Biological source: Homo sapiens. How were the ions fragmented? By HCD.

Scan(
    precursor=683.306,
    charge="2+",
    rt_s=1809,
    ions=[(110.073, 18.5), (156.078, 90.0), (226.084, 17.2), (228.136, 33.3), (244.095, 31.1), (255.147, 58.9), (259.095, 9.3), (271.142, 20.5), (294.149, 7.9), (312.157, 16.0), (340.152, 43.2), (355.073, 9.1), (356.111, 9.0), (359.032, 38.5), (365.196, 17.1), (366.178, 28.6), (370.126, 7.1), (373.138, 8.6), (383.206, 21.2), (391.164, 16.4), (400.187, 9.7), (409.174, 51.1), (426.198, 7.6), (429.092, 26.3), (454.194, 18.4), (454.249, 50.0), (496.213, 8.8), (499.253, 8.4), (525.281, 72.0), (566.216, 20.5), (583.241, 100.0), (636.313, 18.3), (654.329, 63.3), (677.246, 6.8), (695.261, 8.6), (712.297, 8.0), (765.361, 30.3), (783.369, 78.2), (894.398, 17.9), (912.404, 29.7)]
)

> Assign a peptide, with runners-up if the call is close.
(pyro)-QDLNEEEAAQVH [very strong, 99%]

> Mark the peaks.
156.078	y1
255.147	y2
383.206	y3
525.281	y5
654.329	y6
783.369	y7
912.404	y8
340.152	b3
454.194	b4
583.241	b5
365.196	y3-H2O
366.178	y3-NH3
636.313	y6-H2O
765.361	y7-H2O
894.398	y8-H2O
566.216	b5-NH3
695.261	b6-NH3
312.157	a3
426.198	a4
226.084	NE-H2O internal
228.136	LN internal
244.095	NE internal
259.095	EE internal
271.142	AAQ internal
373.138	NEE internal
400.187	EAAQ internal
110.073	H immonium

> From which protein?
Protein FAM13C (FAM13C, Q8NE31), residues 165 to 176.